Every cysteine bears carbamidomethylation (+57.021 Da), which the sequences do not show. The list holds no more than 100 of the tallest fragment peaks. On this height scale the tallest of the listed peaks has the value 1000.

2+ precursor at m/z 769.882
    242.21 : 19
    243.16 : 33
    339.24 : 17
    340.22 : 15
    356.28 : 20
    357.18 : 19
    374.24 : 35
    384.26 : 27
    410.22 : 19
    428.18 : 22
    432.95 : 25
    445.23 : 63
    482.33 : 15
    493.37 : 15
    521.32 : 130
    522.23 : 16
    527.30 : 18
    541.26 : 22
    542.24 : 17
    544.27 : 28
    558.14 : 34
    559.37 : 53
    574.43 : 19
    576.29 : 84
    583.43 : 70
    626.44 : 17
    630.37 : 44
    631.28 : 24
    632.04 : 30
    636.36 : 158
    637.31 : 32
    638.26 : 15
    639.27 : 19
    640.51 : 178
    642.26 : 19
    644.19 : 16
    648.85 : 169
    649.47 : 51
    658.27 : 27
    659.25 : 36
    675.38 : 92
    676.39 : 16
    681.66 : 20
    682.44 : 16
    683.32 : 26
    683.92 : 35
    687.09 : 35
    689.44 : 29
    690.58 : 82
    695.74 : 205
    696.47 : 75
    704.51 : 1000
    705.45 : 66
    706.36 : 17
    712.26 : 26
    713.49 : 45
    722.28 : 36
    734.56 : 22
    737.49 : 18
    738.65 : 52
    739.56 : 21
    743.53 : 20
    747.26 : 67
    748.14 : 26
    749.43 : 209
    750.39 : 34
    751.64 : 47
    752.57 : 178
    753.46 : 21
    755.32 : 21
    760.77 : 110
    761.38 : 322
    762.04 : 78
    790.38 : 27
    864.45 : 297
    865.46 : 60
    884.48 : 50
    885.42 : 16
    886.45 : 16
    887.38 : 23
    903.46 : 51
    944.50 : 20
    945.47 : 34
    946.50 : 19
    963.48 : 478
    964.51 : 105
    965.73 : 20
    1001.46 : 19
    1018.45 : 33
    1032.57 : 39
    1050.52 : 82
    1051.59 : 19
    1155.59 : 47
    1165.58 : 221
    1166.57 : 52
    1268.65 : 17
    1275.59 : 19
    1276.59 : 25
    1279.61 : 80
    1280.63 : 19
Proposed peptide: RNLHDLDVSDNQL (confidence 0.99)
Mods: none; Calculated monoisotopic mass: 1537.7485 Da; Share of listed intensity explained: 57%; Backbone bonds with an ion: 10 of 12; Source protein: Vasorin (VASN, Q6EMK4); Protein's organism: Homo sapiens; Observed mass: 1537.749 Da; Stretches of unproven order: R1-L3
Interpreted peaks:
374.24  y3
384.26  b3
521.32  b4
522.23  b4 isotope
576.29  y5
636.36  b5
637.31  b5 isotope
640.51  b11++
658.27  y6-NH3
675.38  y6
676.39  y6 isotope
704.51  b12++
749.43  b6
750.39  b6 isotope
760.77  prec-H2O++
790.38  y7
864.45  b7
865.46  b7 isotope
903.46  y8
945.47  b8-H2O
963.48  b8
964.51  b8 isotope
1018.45  y9
1032.57  b9-H2O
1050.52  b9
1051.59  b9 isotope
1155.59  y10
1165.58  b10
1166.57  b10 isotope
1279.61  b11
1280.63  b11 isotope

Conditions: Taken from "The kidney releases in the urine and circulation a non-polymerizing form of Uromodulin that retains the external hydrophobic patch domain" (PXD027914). In terms of species, the sample is from Homo sapiens. Recorded for this sample: method: Orbitrap Fusion Lumos, chymotrypsin digest, CID. Enzymatic digestion was performed using chymotrypsin. Fragmentation was done with CID. Fragments were measured at unit resolution, so match them within 0.5 m/z.